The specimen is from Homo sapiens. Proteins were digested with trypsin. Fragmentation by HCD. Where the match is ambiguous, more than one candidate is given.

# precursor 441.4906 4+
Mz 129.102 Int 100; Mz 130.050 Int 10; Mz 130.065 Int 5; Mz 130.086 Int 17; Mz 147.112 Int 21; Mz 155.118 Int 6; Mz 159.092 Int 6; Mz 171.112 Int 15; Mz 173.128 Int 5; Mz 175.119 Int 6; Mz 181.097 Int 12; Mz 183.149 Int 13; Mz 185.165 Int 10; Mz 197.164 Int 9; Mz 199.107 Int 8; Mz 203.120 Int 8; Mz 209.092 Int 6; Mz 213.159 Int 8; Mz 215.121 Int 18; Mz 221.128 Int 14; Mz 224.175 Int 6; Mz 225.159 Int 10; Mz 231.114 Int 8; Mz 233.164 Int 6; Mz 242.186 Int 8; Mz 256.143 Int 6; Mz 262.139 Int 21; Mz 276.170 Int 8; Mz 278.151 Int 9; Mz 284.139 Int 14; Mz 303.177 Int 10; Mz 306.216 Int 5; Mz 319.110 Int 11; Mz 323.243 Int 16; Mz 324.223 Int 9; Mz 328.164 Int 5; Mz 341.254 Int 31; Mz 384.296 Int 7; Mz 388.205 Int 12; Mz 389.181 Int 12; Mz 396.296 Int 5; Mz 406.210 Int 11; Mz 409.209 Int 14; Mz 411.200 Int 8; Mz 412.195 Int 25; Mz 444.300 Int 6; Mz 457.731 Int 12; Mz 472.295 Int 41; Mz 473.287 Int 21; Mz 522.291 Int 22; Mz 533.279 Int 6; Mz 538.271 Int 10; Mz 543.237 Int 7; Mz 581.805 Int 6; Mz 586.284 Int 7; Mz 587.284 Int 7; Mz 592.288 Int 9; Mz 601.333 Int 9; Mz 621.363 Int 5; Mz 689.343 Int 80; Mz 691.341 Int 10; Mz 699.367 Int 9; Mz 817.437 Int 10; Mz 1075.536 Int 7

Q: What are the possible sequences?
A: KLVMEPTFKPWQMK 99%

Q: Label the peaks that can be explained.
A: 147.11 is y1; 278.15 is y2; 406.21 is y3; 592.29 is y4; 689.34 is y5; 817.44 is y6; 533.28 is y8++; 581.81 is y9++; 388.21 is y9+++; 242.19 is b2; 341.25 is b3; 472.30 is b4; 601.33 is b5; 129.10 is y1-H2O; 130.09 is y1-NH3; 389.18 is y3-NH3; 224.18 is b2-H2O; 225.16 is b2-NH3; 323.24 is b3-H2O; 324.22 is b3-NH3; 444.30 is a4; 412.20 is int. PWQ; 543.24 is int. PWQM; 159.09 is imm(W)

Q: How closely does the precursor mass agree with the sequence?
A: m/z calculated: 441.4900. Resulting error: +1.3 ppm.